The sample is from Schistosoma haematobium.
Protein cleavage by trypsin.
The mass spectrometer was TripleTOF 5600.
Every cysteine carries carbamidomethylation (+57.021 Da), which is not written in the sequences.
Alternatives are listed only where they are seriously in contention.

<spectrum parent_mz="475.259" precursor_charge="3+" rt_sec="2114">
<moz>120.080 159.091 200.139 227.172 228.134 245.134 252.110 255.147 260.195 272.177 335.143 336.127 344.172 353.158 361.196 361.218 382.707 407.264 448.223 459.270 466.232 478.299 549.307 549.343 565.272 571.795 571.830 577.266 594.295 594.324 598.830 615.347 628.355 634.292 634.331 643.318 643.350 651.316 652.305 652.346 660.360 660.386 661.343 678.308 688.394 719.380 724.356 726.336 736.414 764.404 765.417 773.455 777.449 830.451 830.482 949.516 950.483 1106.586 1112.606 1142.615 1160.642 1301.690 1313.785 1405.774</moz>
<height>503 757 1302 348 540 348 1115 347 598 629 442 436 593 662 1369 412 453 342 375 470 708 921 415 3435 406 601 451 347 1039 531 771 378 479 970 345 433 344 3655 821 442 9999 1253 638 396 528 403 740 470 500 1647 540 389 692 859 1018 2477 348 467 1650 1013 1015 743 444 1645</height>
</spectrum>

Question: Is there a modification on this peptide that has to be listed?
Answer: No reportable modification.

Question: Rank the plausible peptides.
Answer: NHTIQGIWIWR
ID confidence: very high, 99%

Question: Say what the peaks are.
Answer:
- immonium W, 159.091
- b2+, 252.110
- b3-H2O+, 335.143
- b3-NH3+, 336.127
- y2-NH3+, 344.172
- b3+, 353.158
- y2+, 361.196
- b7++, 382.707
- b4-H2O+, 448.223
- b4+, 466.232
- b5-NH3+, 577.266
- b5+, 594.295
- b6-NH3+, 634.292
- b6+, 651.316
- y4+, 660.360
- a7+, 736.414
- b7+, 764.404
- y5+, 773.455
- y6+, 830.482
- b8+, 950.483

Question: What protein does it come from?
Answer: Elongation factor 1-gamma (EEF1G, A0A922LUW1), residues 78 to 88 (shared; other genes: 1).

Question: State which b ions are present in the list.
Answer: b2, b3, b4, b5, b6, b7 and b8.

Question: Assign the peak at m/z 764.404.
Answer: Peak at m/z 764.404, assigned b7+: the first 7 residues (NHTIQGI), charge 1+.